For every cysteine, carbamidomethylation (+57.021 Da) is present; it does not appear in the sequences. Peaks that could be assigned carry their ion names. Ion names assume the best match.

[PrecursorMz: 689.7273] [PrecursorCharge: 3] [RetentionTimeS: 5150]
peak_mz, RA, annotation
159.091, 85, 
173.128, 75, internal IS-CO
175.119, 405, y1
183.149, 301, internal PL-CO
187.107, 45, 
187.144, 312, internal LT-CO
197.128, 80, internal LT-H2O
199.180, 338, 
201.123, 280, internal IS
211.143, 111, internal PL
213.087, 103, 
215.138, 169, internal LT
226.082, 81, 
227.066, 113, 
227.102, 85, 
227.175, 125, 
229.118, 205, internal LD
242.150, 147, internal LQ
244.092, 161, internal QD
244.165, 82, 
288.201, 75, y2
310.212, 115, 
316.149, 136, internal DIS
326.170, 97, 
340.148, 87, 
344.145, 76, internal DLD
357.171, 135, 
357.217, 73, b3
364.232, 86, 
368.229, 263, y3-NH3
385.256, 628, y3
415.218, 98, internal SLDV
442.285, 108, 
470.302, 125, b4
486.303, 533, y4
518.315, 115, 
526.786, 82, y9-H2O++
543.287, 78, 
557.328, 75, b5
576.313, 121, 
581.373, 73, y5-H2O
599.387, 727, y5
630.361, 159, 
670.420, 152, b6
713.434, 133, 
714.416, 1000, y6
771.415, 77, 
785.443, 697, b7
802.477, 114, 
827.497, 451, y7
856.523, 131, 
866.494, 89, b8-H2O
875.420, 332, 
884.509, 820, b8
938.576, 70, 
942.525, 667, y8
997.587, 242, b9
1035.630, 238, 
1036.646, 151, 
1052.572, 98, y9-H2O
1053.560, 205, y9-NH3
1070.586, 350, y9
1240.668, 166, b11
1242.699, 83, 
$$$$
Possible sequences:
1. KLDISLDVLQDLDLTPLR, probability 0.99
Calculated monoisotopic mass: 2066.1623 Da | Backbone bonds with an ion: 15 of 17 | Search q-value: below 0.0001 | Organism: Dreissena polymorpha | Precursor neutral mass: 2066.160 Da

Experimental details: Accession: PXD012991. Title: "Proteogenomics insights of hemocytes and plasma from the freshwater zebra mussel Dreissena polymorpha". The sample material stems from Dreissena polymorpha. The protease here was trypsin. Data were collected on Q Exactive.